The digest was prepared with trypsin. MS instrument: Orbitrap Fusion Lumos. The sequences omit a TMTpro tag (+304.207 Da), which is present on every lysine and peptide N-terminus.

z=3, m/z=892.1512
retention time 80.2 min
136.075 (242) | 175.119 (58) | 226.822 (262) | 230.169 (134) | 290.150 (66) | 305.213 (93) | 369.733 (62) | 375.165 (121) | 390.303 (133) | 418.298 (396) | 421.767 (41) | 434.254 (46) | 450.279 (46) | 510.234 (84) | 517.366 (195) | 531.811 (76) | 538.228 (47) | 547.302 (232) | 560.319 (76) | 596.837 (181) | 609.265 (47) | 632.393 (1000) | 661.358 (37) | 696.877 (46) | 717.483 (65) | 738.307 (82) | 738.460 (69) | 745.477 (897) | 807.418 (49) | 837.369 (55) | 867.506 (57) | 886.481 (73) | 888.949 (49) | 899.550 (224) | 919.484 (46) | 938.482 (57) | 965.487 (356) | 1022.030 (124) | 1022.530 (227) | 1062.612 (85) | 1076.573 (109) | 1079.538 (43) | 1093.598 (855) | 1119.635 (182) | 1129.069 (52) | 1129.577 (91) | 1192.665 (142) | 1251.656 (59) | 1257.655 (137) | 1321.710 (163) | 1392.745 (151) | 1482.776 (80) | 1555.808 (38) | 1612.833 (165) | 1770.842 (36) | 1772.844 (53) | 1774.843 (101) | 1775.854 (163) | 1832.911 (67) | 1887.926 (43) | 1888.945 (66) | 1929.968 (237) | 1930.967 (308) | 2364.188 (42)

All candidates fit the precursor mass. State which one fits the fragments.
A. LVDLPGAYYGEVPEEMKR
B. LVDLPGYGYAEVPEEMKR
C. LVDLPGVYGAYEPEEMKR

B, sequence LVDLPGYGYAEVPEEMKR. Matching the b and y ions to the spectrum gives 23 for A, 29 for B and 18 for C.

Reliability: secure, 99%
Peak annotations: y1 (175.12), y3 (738.46), y3(2+) (369.73), y4 (867.51), y4(2+) (434.25), y6 (1093.60), y6(2+) (547.30), y7 (1192.67), y7(2+) (596.84), y8 (1321.71), y8(2+) (661.36), y9 (1392.75), y9(2+) (696.88), y10 (1555.81), y11 (1612.83), y13 (1832.91), y14 (1929.97), y14(2+) (965.49), y15(2+) (1022.03), y16(2+) (1079.54), y17(2+) (1129.07), b1 (418.30), b2 (517.37), b3 (632.39), b4 (745.48), b6 (899.55), b7 (1062.61), b8 (1119.64), b11 (1482.78), y6-NH3 (1076.57), a1 (390.30), a4 (717.48), prec-NH3(3+) (886.48), PGYG internal (375.17), PGYGY internal (538.23), PGYGYA internal (609.27), PEEMK internal (919.48), immonium Y (136.08), intact tag (305.21), y15(2+)+i (1022.53), y17(2+)+i (1129.58), y14+i (1930.97)